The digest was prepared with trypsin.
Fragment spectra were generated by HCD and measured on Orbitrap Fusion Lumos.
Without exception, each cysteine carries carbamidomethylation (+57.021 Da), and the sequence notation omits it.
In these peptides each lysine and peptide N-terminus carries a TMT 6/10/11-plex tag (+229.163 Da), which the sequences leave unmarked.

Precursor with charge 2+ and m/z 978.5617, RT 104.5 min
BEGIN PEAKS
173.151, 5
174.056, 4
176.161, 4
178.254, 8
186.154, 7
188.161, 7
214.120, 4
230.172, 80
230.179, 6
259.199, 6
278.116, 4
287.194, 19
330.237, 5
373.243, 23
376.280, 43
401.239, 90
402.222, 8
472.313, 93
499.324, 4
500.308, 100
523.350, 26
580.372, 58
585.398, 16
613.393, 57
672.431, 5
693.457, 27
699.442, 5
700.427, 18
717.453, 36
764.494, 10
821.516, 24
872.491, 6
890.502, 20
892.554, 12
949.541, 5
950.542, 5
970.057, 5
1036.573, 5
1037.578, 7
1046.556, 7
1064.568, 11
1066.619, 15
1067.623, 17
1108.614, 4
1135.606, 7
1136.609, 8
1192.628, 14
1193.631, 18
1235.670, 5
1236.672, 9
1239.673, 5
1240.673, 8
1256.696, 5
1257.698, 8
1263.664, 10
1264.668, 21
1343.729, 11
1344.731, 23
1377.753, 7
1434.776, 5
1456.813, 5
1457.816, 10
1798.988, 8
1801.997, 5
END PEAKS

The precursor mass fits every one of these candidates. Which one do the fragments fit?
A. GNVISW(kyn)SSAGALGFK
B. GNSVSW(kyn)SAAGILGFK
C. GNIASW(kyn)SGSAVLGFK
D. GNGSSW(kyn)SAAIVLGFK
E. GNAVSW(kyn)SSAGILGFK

Candidate A, GNVISW(kyn)SSAGALGFK. Looking at matched b and y ions, we get 21 for A, 7 for B, 7 for C, 7 for D and 7 for E.

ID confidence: 90%
Ions assigned:
m/z 376.280: y1+
m/z 523.350: y2+
m/z 580.372: y3+
m/z 693.457: y4+
m/z 764.494: y5+
m/z 821.516: y6+
m/z 892.554: y7+
m/z 1066.619: y9+
m/z 1256.696: y10+
m/z 1343.729: y11+
m/z 1456.813: y12+
m/z 287.194: b1+
m/z 401.239: b2+
m/z 500.308: b3+
m/z 613.393: b4+
m/z 700.427: b5+
m/z 890.502: b6+
m/z 1064.568: b8+
m/z 1135.606: b9+
m/z 1192.628: b10+
m/z 1263.664: b11+
m/z 1239.673: y10-NH3+
m/z 872.491: b6-H2O+
m/z 1046.556: b8-H2O+
m/z 259.199: a1+
m/z 373.243: a2+
m/z 472.313: a3+
m/z 585.398: a4+
m/z 672.431: a5+
m/z 1036.573: a8+
m/z 1235.670: a11+
m/z 214.120: internal-NV
m/z 278.116: internal-SW(kyn)
m/z 230.172: whole tag
m/z 1067.623: y9+ isotope
m/z 1136.609: b9+ isotope
m/z 1193.631: b10+ isotope
m/z 1240.673: y10-NH3+ isotope